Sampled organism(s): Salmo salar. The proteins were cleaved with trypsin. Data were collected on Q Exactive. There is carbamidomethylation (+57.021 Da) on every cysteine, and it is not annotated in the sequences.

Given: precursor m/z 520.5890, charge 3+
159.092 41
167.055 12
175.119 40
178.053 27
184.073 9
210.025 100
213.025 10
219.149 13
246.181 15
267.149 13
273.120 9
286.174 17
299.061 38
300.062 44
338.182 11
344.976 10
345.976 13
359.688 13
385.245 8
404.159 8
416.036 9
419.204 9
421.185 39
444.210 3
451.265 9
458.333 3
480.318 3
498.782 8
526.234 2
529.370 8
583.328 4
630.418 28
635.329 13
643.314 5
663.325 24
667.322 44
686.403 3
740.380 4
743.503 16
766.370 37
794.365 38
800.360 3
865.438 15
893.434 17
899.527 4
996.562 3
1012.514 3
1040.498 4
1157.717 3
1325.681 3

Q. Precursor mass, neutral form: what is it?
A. 1558.745 Da, where the mass equals 3 times (m/z − 1.00728).

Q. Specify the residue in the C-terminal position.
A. R, that is, arginine.

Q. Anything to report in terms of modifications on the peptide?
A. No, none.

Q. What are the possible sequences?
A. FDRPFMVFVMDR
Confidence in the match: near certain

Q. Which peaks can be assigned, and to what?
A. y1 175.119, y2-NH3 273.120, y3-NH3 404.159, b3 419.204, y3 421.185, a5 635.329, b5 663.325, y5 667.322, a6 766.370, b6 794.365, a7 865.438, b7 893.434, b8 1040.498
Likely co-fragmented peptide: DKEASTWLTALVVK, charge 3, m/z 520.96; its peaks: y2 246.181, b4 444.210, y4 458.333, y5 529.370, y6 630.418, y7 743.503